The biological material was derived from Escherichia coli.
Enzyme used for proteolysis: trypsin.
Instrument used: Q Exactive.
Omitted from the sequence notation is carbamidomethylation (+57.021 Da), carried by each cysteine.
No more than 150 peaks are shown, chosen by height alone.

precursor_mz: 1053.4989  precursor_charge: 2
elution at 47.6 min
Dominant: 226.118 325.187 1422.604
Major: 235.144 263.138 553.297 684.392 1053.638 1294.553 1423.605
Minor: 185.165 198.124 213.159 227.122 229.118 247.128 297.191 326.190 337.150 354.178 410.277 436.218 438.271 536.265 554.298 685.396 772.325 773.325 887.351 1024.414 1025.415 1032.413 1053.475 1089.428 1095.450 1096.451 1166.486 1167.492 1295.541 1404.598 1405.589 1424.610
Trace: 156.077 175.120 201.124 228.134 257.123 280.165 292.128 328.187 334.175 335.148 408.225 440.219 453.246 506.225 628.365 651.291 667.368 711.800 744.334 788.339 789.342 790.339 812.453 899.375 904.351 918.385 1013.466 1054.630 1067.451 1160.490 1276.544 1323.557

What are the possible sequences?
VYAGN(+0.98)EHN(+0.98)HAAQQPQVLDI
Certainty: 95%
Runners-up: none found

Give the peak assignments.
226.118 is internal QP, 325.187 is internal PQV, 1422.604 is b13, 684.392 is y6, 553.297 is internal PQVLD, 1423.605 is b13 isotope, 235.144 is a2, 263.138 is b2, 1294.553 is b12, 438.271 is internal PQVL, 1024.414 is b9, 685.396 is y6 isotope, 1095.450 is b10, 1166.486 is b11, 247.128 is y2, 198.124 is internal QP-CO, 1404.598 is b13-H2O, 772.325 is b7, 326.190 is internal PQV isotope, 1424.610 is b13 2nd isotope, 1405.589 is b13-H2O isotope, 227.122 is internal QP isotope, 887.351 is b8, 554.298 is internal PQVLD isotope, 185.165 is internal VL-CO, 1096.451 is b10 isotope, 229.118 is y2-H2O, 354.178 is internal QQP, 213.159 is internal VL, 773.325 is b7 isotope, 1167.492 is b11 isotope, 1025.415 is b9 isotope, 711.800 is b13^2+, 1276.544 is b12-H2O, 228.134 is internal QV, 328.187 is internal VLD, 334.175 is b3, 453.246 is internal QPQV, 506.225 is b5, 1067.451 is a10, 812.453 is y7, 667.368 is y6-NH3, 257.123 is internal QQ, 744.334 is a7, 292.128 is internal YAG